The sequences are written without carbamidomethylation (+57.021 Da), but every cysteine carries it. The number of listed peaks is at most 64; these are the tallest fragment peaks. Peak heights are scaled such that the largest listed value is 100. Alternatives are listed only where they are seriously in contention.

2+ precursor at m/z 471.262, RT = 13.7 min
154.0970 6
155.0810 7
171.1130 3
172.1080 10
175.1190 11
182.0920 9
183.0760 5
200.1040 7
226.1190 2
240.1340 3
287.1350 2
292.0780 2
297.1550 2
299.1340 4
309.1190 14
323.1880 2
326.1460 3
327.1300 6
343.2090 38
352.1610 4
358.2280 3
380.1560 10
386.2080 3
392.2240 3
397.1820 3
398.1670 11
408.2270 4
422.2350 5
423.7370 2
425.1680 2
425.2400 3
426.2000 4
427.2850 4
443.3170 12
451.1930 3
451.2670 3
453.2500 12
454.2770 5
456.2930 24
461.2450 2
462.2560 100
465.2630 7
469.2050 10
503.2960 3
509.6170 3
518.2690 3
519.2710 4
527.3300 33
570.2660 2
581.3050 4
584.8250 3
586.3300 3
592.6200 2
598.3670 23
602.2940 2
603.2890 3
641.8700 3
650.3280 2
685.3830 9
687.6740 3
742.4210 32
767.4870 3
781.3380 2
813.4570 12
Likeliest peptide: QAGSAALPAR
Probability: 99%
Next best: none close
Mods: none | Chemical formula: C39H68N14O13 | Theoretical neutral mass: 940.5090 Da | Explained intensity: 64% | Backbone bonds with an ion: 7 of 9 | Organism: Toxoplasma gondii | Observed mass: 940.509 Da | Stretches of unproven order: G3-S4, P8-A9
Peak identities: 172.11 a2 | 175.12 y1 | 182.09 b2-H2O | 183.08 b2-NH3 | 200.10 b2 | 287.14 int(AGSA) | 326.15 b4-H2O | 327.13 b4-NH3 | 343.21 y3 | 397.18 b5-H2O | 398.17 b5-NH3 | 456.29 y4 | 462.26 precursor-H2O++ | 469.21 b6-NH3 | 527.33 y5 | 581.31 b7-H2O | 598.37 y6 | 742.42 y8 | 813.46 y9

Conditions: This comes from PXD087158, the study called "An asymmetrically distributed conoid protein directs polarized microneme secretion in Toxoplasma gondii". In terms of species, the sample is from Toxoplasma gondii ME49. The sample was digested using trypsin.